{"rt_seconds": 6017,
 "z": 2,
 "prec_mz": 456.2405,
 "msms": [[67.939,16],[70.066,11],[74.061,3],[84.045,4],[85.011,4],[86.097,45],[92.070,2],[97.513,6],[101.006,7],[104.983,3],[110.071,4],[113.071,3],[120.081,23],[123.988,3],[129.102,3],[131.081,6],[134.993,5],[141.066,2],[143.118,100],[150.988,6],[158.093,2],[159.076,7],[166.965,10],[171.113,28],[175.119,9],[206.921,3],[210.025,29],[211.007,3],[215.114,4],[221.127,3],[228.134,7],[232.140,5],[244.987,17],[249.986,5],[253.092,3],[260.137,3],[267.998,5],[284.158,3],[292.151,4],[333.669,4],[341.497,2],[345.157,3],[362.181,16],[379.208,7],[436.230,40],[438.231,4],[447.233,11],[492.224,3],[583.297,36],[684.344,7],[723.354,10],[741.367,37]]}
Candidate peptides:
1) GLGTFGFGR (0.99)
Modifications: none
Chemical formula: C42H62N12O11
Share of listed intensity explained: 71%
Bonds covered: 7 of 8
Peak labels: a2 = 143.118, immonium L/I = 86.097, y4 = 436.230, y7 = 741.367, y5 = 583.297, b2 = 171.113, immonium F = 120.081, y3-NH3 = 362.181, prec-H2O²⁺ = 447.233, y7-H2O = 723.354, y1 = 175.119, int GT = 159.076, y6 = 684.344, y3 = 379.208, b3 = 228.134, int GT-CO = 131.081, y2 = 232.140, y2-NH3 = 215.114, y5²⁺ = 292.151, y6-H2O²⁺ = 333.669, immonium T = 74.061, int GT-H2O = 141.066, y1-NH3 = 158.093

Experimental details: The study covers Leishmania tarentolae and Trypanosoma cruzi cruzi. Enzyme: trypsin. The instrument used was Q Exactive.